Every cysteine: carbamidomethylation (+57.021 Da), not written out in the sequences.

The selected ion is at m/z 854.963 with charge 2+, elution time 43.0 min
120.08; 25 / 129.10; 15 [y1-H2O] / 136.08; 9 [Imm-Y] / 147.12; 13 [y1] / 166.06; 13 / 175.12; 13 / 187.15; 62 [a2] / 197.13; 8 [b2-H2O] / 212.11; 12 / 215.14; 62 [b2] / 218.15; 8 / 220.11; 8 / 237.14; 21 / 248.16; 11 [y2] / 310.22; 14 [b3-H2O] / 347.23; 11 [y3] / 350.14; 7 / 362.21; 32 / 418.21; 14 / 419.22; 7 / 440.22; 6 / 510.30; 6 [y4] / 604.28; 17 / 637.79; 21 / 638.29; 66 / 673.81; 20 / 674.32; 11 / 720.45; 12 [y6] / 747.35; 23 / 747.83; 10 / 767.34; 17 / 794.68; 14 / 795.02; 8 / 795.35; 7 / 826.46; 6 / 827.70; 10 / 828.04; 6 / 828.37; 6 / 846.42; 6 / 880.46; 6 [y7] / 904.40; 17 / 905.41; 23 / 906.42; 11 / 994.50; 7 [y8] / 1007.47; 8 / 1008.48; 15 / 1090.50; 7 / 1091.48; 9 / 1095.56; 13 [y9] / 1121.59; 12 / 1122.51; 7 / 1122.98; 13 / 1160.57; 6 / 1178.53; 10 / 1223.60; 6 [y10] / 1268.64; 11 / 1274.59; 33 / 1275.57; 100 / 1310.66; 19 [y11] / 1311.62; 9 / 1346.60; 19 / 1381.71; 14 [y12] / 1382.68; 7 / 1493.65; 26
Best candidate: ITIASQTNCPLYVTK (very strong)
Elemental formula: C75H125N19O24S
Calculated mass: 1707.8866 Da
Bonds covered: 12 of 14
Protein's organism: Homo sapiens

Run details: The sample comes from Homo sapiens. The protease here was trypsin. These are HCD spectra acquired on Q Exactive.